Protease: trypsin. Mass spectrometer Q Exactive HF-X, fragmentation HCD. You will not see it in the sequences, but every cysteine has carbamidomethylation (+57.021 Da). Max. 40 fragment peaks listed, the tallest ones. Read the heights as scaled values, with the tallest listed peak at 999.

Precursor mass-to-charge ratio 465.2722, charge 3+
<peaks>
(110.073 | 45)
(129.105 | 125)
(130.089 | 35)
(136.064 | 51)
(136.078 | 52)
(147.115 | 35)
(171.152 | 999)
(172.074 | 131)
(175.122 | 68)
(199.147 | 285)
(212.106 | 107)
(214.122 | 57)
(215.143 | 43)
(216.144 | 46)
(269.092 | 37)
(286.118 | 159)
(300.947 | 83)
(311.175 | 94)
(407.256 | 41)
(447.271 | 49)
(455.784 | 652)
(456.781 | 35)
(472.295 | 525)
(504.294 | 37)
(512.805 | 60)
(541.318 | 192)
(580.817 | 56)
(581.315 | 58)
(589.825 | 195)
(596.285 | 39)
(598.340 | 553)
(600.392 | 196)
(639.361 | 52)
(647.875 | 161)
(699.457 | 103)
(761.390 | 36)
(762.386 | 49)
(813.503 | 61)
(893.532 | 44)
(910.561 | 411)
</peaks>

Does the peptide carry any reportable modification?
None.

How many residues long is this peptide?
Number of residues: 13.

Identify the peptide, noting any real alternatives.
VVNGNPNVKPVTR 90%

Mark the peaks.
{"y1": 175.12, "y4": 472.30, "y5": 600.39, "y6": 699.46, "y7": 813.50, "y7^2": 407.26, "y8": 910.56, "y8^2": 455.78, "y9^2": 512.81, "y10^2": 541.32, "y11^2": 598.34, "y12^2": 647.88, "b2": 199.15, "b6": 581.32, "y8-NH3": 893.53, "y8-NH3^2": 447.27, "y9-NH3^2": 504.29, "y11-NH3^2": 589.83, "y12-NH3^2": 639.36, "a2": 171.15, "internal-NG": 172.07, "internal-NP": 212.11, "internal-VN": 214.12, "internal-NGN": 286.12, "internal-PNV": 311.18}

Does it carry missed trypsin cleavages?
No.